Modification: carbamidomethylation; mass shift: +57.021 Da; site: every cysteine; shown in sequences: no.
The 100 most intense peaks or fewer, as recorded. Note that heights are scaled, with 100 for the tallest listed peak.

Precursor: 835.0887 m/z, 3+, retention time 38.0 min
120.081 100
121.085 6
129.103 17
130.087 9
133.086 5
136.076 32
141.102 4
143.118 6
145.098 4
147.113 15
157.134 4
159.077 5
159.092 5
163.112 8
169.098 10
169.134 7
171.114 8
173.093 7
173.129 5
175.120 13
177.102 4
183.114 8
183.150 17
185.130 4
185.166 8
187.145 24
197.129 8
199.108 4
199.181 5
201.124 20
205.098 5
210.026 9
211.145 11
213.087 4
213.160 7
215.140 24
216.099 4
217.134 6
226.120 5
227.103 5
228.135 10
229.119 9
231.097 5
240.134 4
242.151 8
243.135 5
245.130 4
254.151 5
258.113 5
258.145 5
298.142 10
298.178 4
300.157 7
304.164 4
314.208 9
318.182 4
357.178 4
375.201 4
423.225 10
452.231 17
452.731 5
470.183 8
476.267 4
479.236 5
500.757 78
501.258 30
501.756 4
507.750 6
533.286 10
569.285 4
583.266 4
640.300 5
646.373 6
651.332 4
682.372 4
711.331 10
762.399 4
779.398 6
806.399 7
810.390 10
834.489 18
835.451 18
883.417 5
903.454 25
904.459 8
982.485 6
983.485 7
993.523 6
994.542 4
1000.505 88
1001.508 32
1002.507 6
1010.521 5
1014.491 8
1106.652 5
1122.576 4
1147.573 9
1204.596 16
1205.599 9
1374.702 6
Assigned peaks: Imm-F at 120.081, Imm-F iso1 at 121.085, int. PA-CO at 141.102, int. IG-CO at 143.118, a2 at 145.098, int. PA at 169.098, int. IG at 171.114, b2 at 173.093, y1 at 175.120, int. FG-CO at 177.102, int. TP at 199.108, int. DI-CO at 201.124, int. FG at 205.098, int. FP-CO at 217.134, int. GAV at 228.135, int. DI at 229.119, a3 at 242.151, int. FP at 245.130, int. PAE at 298.142, int. VFG at 304.164, int. AVF at 318.182, int. DIGA at 357.178, int. GAVF at 375.201, y8++ at 452.231, y8++ iso1 at 452.731, y4 at 476.267, y9++ at 500.757, y9++ iso1 at 501.258, y9++ iso2 at 501.756, y5 at 533.286, y6 at 646.373, y7 at 806.399, b10 at 883.417, y8 at 903.454, y8 iso1 at 904.459, b11 at 982.485, y9-NH3 at 983.485, y9 at 1000.505, y9 iso1 at 1001.508, y9 iso2 at 1002.507, y10 at 1147.573, y11 at 1204.596, y11 iso1 at 1205.599, y13 at 1374.702
Proposed peptides:
1. ATPAEGDIGAVFGLGFPPCLGGPFR (prob. 0.99)
Modified residues: only the fixed ones
Molecular formula: C115H171N29O32S
Calculated mass: 2502.2366 Da
Bond coverage: 13 of 24
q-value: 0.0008
Source protein: Trifunctional enzyme subunit alpha, mitochondrial (HADHA, P40939)
Location: 695-719
Organism: Homo sapiens
Observed mass: 2502.244 Da
Order taken from the database: A1-T2, P3-A10, G13-L14, G22-F24

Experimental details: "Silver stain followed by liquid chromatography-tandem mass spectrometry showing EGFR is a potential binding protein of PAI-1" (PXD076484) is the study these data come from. The biological material was derived from Homo sapiens. Conditions of this sample: strain: Panc-1; material: pancreatic ductal adenocarcinoma cells; treatment: pull-down with bait Flag-PAI-1; extract: anti-Flag immunoprecipitate. The digesting enzyme was trypsin. MS instrument: Q Exactive Plus | fragmentation: HCD.